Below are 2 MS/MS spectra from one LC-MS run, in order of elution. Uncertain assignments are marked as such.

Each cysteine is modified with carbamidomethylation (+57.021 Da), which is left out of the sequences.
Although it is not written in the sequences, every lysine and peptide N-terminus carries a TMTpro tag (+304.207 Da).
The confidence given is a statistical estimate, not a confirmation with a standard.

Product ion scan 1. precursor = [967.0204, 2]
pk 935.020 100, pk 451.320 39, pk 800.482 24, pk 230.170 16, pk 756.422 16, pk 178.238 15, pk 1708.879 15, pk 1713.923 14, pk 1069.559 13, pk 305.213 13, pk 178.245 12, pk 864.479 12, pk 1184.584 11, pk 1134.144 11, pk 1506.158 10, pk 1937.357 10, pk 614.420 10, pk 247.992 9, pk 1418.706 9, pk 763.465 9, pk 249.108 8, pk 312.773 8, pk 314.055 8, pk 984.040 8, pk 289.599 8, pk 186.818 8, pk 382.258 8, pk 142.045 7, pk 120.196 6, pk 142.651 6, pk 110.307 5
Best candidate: no peptide assigned

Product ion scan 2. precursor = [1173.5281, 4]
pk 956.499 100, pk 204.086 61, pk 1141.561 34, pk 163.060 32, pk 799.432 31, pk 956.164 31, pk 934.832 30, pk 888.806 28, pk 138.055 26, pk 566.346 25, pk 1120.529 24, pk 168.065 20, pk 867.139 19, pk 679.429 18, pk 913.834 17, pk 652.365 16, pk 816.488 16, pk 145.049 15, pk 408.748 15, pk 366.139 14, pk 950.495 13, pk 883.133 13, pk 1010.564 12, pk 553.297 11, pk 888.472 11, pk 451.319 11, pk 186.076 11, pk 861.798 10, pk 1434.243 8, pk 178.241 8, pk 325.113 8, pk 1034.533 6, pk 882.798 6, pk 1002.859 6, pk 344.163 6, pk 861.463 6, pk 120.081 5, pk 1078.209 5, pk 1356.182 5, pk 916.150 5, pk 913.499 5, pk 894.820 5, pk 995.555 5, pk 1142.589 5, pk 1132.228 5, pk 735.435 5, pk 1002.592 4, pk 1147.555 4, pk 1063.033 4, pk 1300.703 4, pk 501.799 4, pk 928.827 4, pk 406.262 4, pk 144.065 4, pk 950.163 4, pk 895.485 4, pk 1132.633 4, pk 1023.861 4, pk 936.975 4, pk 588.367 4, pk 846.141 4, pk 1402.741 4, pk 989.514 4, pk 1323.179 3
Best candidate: no confident match

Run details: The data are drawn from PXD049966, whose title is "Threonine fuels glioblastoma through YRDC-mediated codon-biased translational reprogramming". The analysed material came from Homo sapiens. The sample: strain: GSC456; material: glioblastoma stem cells; health: glioblastoma; fraction: 04. The peptides come from proteins digested with trypsin. Instrument: Orbitrap Fusion Lumos, HCD.